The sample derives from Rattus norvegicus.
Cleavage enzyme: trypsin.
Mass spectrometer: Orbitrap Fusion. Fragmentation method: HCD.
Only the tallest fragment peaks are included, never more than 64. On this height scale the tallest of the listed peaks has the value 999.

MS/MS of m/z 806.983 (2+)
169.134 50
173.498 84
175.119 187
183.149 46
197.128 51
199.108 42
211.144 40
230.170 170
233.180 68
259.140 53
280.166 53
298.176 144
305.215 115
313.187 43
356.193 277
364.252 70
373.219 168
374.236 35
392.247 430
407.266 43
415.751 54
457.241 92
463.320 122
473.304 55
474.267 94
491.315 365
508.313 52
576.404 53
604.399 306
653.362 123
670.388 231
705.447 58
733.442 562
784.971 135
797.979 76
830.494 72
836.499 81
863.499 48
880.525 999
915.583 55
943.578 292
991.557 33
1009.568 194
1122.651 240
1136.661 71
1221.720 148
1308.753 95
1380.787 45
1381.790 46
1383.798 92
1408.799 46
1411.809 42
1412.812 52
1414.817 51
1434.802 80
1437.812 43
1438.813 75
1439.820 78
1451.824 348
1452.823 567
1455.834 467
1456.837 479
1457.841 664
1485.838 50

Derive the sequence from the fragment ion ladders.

The neutral mass of the precursor (m/z 806.983, 2+) is 1611.951 Da.

y fragments, read from the C-terminus, starting with one water and one proton (19.018):
y1 175.119: +156.101 = R
y3 373.219: +198.100 = a gap, perhaps P + T
y4 474.267: +101.048 = T
y6 670.388: +196.121 = a gap, perhaps P + V
y8 880.525: +210.137 = a gap, perhaps L/I + P
y9 1009.568: +129.043 = E
y10 1122.651: +113.083 = L/I
y11 1221.720: +99.069 = V
From the final y ion to the full peptide (MH+): 391.24 = S with the terminal +304.21

Starting from a proton (1.007), the b series reads from the N-terminus:
b1 392.247: +391.240 = S with the terminal +304.21
b2 491.315: +99.068 = V
b3 604.399: +113.084 = L/I
b4 733.442: +129.043 = E
b5 830.494: +97.052 = P
b6 943.578: +113.084 = L/I

So far the sequence reads [TMTpro]-SVLEPL[gap 196.121]T[gap 198.100]R, with masses in place of the unread parts. Each L may be isoleucine.

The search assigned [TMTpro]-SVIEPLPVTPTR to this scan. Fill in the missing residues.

196.121: PV, 196.121 by calculation
198.100: PT, 198.100 by calculation
Whole peptide: calculated 1611.952 Da, measured 1611.951.

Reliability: 99%
Assignments:
| m/z | ion |
|---|---|
| 169.134 | internal PV-CO |
| 175.119 | y1 |
| 183.149 | internal PL-CO |
| 197.128 | internal PV |
| 199.108 | internal TP |
| 211.144 | internal PL |
| 259.140 | y2-NH3 |
| 280.166 | internal PVT-H2O |
| 298.176 | internal PVT |
| 305.215 | whole tag |
| 356.193 | y3-NH3 |
| 364.252 | a1 |
| 373.219 | y3 |
| 392.247 | b1 |
| 407.266 | internal PLPV |
| 457.241 | y4-NH3 |
| 463.320 | a2 |
| 473.304 | b2-H2O |
| 474.267 | y4 |
| 491.315 | b2 |
| 508.313 | internal PLPVT |
| 576.404 | a3 |
| 604.399 | b3 |
| 653.362 | y6-NH3 |
| 670.388 | y6 |
| 705.447 | a4 |
| 733.442 | b4 |
| 797.979 | precursor-H2O^2+ |
| 830.494 | b5 |
| 863.499 | y8-NH3 |
| 880.525 | y8 |
| 915.583 | a6 |
| 943.578 | b6 |
| 991.557 | y9-H2O |
| 1009.568 | y9 |
| 1122.651 | y10 |
| 1221.720 | y11 |